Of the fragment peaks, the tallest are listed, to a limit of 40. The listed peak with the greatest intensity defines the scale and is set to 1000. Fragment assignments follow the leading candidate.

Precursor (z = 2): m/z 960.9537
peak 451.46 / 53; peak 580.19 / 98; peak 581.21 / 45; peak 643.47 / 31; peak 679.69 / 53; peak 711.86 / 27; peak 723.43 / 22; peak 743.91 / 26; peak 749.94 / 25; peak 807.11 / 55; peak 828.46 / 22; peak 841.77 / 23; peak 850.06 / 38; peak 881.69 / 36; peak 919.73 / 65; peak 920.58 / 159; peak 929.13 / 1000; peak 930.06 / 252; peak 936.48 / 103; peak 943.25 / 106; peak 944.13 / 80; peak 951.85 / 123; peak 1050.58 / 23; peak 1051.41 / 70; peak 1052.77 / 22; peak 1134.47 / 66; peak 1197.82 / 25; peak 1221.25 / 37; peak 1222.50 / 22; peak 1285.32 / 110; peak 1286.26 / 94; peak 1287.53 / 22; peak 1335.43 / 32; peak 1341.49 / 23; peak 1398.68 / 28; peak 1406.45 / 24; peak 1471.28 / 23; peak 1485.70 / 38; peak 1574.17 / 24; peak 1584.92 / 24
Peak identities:
451.46,y3
580.19,y4
581.21,y4+i
643.47,y10^2
723.43,b7
936.48,y7
951.85,precursor-H2O^2
1051.41,y8
1285.32,y10
1286.26,y10+i
1341.49,b12
1398.68,y11
1485.70,y12
Best candidate: ASW(kyn)SSLSM(ox)DEKVELYR [85%]
Chemical formula: C82H129N21O30S; Mass error: -0.3 ppm; Intensity explained: 27%; Cleavages seen: 8 of 15; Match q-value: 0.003; Taxon: Homo sapiens; Neutral mass: 1919.893 Da; Order not shown by the fragments: A1-S4, E10-V12, L14-R16

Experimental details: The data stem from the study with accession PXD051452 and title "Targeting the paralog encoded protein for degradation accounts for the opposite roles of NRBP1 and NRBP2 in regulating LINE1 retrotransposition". Species sampled: Homo sapiens. CHAPS lysis, anti-NRBP1/2 or IgG immunoprecipitation on Protein G Dynabeads, 4–12% Bis-Tris gel, in-gel trypsin digestion; nanoLC C18 on LTQ Orbitrap XL (TOP5) or Orbitrap Elite (TOP25), data-dependent acquisition. The sample: strain: MCF-7; material: cells; extract: immunoprecipitate, in-gel trypsin digest. Proteolysis was carried out with trypsin. The fragment scans are low resolution (about ±0.5 m/z).